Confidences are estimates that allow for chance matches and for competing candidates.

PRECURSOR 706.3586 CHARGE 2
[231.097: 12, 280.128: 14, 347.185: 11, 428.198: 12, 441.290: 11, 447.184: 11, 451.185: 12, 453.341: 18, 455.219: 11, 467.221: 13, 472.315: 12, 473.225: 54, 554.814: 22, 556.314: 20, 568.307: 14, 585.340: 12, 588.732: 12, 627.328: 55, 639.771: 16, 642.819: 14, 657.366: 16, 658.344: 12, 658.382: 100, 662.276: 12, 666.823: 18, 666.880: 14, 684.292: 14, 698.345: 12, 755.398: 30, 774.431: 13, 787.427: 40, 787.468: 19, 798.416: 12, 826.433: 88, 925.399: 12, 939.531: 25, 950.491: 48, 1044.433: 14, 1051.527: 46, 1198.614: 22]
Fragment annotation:
627.328  y(5)
755.398  y(6) +Q
826.433  y(7) +A
473.225  b(4)
1051.527  y(9)-NH3
455.219  b(4)-H2O
568.307  b(5)-H2O
Assignment: ELTEIAQAAYFR [strong]
Monoisotopic mass: 1410.7143 Da | Precursor mass error: -8.3 ppm | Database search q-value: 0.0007 | Observed mass: 1410.703 Da

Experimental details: This sample is of Arabidopsis thaliana origin. Conditions of this sample: material: seedlings; time: 10 days; extract: anti-GFP immunoprecipitation. The protease here was trypsin. The fragmentation method was CID, and the measurements were made on timsTOF Pro.